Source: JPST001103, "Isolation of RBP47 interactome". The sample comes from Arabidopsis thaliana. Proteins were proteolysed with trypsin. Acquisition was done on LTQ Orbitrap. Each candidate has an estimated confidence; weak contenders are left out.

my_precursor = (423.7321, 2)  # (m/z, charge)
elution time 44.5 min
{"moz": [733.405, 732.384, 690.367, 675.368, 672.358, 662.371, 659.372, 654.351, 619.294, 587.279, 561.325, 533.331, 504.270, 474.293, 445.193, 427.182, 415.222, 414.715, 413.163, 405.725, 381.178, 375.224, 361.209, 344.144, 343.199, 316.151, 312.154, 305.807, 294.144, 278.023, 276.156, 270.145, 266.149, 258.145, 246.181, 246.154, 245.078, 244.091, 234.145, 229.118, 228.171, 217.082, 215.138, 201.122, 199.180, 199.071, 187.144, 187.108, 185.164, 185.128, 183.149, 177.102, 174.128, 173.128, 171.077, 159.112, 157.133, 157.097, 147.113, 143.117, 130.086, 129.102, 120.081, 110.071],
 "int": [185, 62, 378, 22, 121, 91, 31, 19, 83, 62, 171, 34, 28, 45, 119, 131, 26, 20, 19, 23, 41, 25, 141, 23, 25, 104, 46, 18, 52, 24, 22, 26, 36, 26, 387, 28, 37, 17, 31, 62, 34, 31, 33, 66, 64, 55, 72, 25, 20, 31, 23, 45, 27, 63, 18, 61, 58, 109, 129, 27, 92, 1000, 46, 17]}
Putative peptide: KDVEEVK (weak, 45%) / LLDEVEK with an M+1 precursor (very weak, 15%) / KVDEDIK (very weak, 5%)
More than one sequence is compatible with the scan.
Peak identities for the first candidate: y1-H2O at 129.102 | y2 at 246.181 | y1 at 147.113 | y1-NH3 at 130.086 | y2-H2O at 228.171 | y4 at 504.270 | prec-NH3++ at 415.222 | b3 at 343.199 | y3 at 375.224